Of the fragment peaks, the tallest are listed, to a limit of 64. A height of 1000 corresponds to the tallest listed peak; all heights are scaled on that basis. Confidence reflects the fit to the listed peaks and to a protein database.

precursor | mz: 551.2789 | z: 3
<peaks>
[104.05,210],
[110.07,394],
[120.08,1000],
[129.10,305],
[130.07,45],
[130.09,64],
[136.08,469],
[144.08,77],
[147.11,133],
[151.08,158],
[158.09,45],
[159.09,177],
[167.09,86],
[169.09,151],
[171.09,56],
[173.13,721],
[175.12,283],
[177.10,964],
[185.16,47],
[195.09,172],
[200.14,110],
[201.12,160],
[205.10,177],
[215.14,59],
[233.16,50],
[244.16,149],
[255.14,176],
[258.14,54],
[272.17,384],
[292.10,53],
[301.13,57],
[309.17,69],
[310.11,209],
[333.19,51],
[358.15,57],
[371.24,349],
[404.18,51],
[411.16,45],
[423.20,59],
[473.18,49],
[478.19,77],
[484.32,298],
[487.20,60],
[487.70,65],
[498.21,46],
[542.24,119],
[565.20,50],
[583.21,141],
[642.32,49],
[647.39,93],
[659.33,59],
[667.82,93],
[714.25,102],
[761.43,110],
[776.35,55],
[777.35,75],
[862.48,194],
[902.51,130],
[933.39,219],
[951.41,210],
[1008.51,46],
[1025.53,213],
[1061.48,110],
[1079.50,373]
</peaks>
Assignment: GFIDGHYTNYIVPR
Probability correct: 0.50
Close rivals: GFIDGHYTNYLVPR, 0.50
Annotated peaks (first sequence): 110.07 immonium H, 120.08 immonium F, 136.08 immonium Y, 158.09 y(1)-NH3, 167.09 int GH-CO, 175.12 y(1), 177.10 a(2), 195.09 int GH, 205.10 b(2), 255.14 y(2)-NH3, 272.17 y(2), 301.13 int HY, 310.11 int DGH, 358.15 int GHY, 371.24 y(3), 423.20 int IDGH, 473.18 int DGHY, 484.32 y(4), 647.39 y(5), 667.82 y(11)^2, 761.43 y(6), 862.48 y(7), 1008.51 y(8)-NH3, 1025.53 y(8)

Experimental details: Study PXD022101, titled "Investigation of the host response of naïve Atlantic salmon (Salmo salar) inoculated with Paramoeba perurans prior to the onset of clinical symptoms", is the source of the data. Species: Salmo salar. Sample conditions: material: blood serum. Digest: trypsin. Instrument used: Q Exactive. Fragmentation used: HCD.